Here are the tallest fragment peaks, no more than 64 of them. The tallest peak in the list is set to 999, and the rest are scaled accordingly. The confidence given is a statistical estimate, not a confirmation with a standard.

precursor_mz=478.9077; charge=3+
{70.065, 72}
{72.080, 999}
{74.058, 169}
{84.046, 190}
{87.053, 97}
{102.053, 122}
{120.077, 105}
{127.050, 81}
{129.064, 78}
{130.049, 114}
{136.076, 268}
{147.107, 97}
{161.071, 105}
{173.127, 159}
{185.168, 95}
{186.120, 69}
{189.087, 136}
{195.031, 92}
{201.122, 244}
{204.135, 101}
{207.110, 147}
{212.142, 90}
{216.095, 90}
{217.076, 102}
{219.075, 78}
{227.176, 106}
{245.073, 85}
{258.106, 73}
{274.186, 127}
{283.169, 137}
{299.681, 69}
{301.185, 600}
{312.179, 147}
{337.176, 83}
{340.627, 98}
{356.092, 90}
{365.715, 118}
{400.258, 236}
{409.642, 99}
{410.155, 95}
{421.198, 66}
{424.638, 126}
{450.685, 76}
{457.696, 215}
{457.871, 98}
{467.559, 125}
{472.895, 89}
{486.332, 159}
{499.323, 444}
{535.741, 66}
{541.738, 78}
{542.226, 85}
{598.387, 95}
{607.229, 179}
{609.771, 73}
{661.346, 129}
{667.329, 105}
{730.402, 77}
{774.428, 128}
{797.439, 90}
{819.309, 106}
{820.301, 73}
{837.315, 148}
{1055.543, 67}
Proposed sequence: YAQEDETVVVPGK [firm]
Elemental formula: C63H99N15O23; Monoisotopic mass: 1433.7038 Da; Precursor error: -1.8 ppm; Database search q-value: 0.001; From protein: Large ribosomal subunit protein eL18 (rpl18A, I3R8A5); Organism: Haloferax mediterranei
Explained peaks:
y1++	74.058
y2+	204.135
y3+	301.185
y4+	400.258
y5+	499.323
y6+	598.387
b5+	607.229
b7+	837.315
y10-NH3+	1055.543
b7-H2O+	819.309
b7-NH3+	820.301
a2+	207.110
precursor-H2O+++	472.895
imm(P)	70.065
imm(V)	72.080
imm(E)	102.053
imm(Y)	136.076

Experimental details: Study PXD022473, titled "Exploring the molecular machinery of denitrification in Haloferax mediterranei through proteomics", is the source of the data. Sample origin: Haloferax mediterranei ATCC 33500. Recorded for this sample: strain: R-4 (ATCC 33500); material: membrane fraction (detergent micelles); genotype: wild type; treatment: anaerobic with 50 mM nitrate (denitrifying); time: 6 days anaerobic incubation; medium: 20% salt water with 0.5% yeast extract; extract: Triton X-100 solubilised membrane proteins; method: reversed-phase peptide LC, positive ESI QTOF, Auto MS/MS. Protease for the digest: trypsin. MS/MS fragmentation: CID.